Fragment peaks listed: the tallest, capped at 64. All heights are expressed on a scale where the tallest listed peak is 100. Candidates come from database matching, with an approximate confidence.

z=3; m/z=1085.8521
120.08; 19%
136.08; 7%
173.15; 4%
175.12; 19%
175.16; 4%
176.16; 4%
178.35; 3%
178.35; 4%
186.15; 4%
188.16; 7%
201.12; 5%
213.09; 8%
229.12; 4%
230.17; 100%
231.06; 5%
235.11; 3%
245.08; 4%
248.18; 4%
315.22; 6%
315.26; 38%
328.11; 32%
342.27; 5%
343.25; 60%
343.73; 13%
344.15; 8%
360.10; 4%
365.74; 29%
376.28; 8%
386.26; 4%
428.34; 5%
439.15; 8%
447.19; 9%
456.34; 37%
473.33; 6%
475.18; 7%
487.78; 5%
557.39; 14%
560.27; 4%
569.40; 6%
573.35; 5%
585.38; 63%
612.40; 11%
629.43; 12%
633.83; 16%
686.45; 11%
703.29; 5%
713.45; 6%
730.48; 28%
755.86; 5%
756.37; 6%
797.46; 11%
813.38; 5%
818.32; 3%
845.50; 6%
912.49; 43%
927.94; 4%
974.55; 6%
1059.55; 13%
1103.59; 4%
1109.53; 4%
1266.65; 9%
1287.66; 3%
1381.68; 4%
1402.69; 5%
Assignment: [TMT6plex]-ILEPDDFLDDLDDEDYEEDTPK[TMT6plex]R - medium, 65%; alternatively [TMT6plex]-IIEPDDFLDDLDDEDYEEDTPK[TMT6plex]R - very low, 35%
Observed mass: 3254.534 Da
Peak annotations (top candidate): [(120.08, "immonium F"), (136.08, "immonium Y"), (175.12, "y1"), (201.12, "internal-LD-CO"), (213.09, "internal-PD"), (229.12, "internal-LD"), (230.17, "intact tag"), (231.06, "internal-DD"), (245.08, "internal-DE"), (315.22, "y3(2+)"), (315.26, "a1"), (328.11, "internal-PDD"), (343.25, "b1"), (344.15, "internal-LDD"), (360.10, "internal-DDE"), (365.74, "y4(2+)"), (428.34, "a2"), (456.34, "b2"), (475.18, "internal-PDDF"), (487.78, "y6(2+)"), (557.39, "a3"), (585.38, "b3"), (612.40, "y3-NH3"), (629.43, "y3"), (633.83, "y8(2+)"), (703.29, "internal-PDDFLD"), (713.45, "y4-NH3"), (730.48, "y4"), (755.86, "y10(2+)"), (756.37, "y10(2+)+i"), (797.46, "b5"), (813.38, "y11(2+)"), (845.50, "y5"), (912.49, "b6"), (974.55, "y6"), (1059.55, "b7"), (1103.59, "y7"), (1266.65, "y8"), (1287.66, "b9"), (1381.68, "y9"), (1402.69, "b10")]

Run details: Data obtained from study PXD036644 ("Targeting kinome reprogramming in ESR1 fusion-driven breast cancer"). Species in the dataset: Homo sapiens and Mus musculus. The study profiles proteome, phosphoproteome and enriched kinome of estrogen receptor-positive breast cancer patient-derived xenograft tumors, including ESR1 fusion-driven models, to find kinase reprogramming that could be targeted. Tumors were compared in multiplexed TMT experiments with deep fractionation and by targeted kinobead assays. Sample conditions: material: patient-derived xenograft tumor; clinical group: ER-positive breast cancer; fraction: 05. Proteins were cut into peptides with trypsin. Setup: LTQ Orbitrap, HCD.